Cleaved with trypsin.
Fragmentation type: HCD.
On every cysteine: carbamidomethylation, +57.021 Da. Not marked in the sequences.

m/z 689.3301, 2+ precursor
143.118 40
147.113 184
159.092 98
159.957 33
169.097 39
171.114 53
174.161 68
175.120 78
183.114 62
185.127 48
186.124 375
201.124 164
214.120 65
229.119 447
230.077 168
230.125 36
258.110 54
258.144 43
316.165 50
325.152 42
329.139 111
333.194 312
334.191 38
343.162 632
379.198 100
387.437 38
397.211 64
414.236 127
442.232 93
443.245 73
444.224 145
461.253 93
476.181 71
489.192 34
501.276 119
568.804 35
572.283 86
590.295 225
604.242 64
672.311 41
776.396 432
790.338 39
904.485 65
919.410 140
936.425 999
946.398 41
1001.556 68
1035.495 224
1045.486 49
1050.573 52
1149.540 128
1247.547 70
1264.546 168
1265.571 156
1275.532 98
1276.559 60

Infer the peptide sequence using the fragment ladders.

Converting the precursor at m/z 689.3301 (2+) to neutral mass gives 1376.646 Da.

We read the y series from the C-terminus, starting from water plus a proton (19.018):
y1 147.113: +128.095 = K
y2 333.194: +186.081 = W
y3 461.253: +128.059 = Q
y4 590.295: +129.042 = E
y6 776.396: +186.101 = a gap consistent with S + V
y7 936.425: +160.029 = C(+57.02)
y8 1035.495: +99.070 = V
y9 1149.540: +114.045 = N
Going from the last y ion to the whole peptide (MH+): 228.11 = a gap consistent with D + L/I, or E + V, or M + P

b series read N-terminus first; origin at a proton (1.007):
b2 229.119: +228.112 = a gap consistent with D + L/I, or E + V, or M + P
b3 343.162: +114.043 = N
b4 442.232: +99.070 = V

These steps get as far as <228.112>NVC<186.101>EQWK, leaving the gaps open.

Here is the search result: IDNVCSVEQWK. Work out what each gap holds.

- ID: calculated 228.111, observed 228.112
- SV: calculated 186.100, observed 186.101
The peptide's calculated mass is 1376.639 Da.

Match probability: 99%
Assigned peaks: 147.113 y1; 159.092 W immonium; 186.124 NV-28 internal; 201.124 a2; 214.120 NV internal; 229.119 b2; 230.077 DN internal; 230.125 b2+i; 258.110 EQ internal; 316.165 y2-17; 325.152 b3-18; 333.194 y2; 343.162 b3; 414.236 a4; 442.232 b4; 443.245 y3-18; 444.224 y3-17; 461.253 y3; 476.181 CSVE internal; 572.283 y4-18; 590.295 y4; 776.396 y6; 936.425 y7; 1035.495 y8; 1149.540 y9; 1247.547 y10-17